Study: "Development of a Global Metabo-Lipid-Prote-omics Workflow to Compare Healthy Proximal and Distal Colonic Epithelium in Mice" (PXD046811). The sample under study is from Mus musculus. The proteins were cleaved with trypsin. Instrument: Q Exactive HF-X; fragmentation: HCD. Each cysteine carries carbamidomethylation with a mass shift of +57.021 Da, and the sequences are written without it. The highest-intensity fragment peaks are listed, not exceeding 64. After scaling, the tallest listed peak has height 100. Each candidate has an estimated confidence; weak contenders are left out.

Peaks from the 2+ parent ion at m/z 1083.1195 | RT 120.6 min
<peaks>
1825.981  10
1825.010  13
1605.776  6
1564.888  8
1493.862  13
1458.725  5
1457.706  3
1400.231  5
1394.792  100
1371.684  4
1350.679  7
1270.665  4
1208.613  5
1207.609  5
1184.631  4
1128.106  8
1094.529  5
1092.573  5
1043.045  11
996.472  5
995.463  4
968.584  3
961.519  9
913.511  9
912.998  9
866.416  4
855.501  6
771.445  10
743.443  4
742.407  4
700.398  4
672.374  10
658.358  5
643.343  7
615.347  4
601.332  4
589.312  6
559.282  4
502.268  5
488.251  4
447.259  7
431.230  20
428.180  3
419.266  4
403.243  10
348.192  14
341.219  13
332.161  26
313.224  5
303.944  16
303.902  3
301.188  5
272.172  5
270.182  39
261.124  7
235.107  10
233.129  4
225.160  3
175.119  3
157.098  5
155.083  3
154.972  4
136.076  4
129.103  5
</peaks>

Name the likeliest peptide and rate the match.
GVLAPYAVPSELLLVEEIPR
Conf.: 99%
Alternative assignments: none found

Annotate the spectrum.
1394.792 = y12; 270.182 = b3; 332.161 = APY internal; 431.230 = PYAV internal; 341.219 = b4; 1825.010 = y16; 1493.862 = y13; 235.107 = YA internal; 672.374 = b7; 771.445 = b8; 912.998 = y16++; 1564.888 = y14; 643.343 = y5; 261.124 = PY internal; 855.501 = y7; 272.172 = y2; 313.224 = a4; 129.103 = a2; 157.098 = b2; 233.129 = PY-CO internal; 601.332 = b6; 742.407 = y6; 743.443 = a8; 136.076 = Imm-Y; 175.119 = y1; 968.584 = y8
Looks chimeric with: SAATDIFSYLVEYNPSMVR (2+), giving 589.312 = y5; 866.416 = y7; 995.463 = y8; 1094.529 = y9; 1207.609 = y10; 1457.706 = y12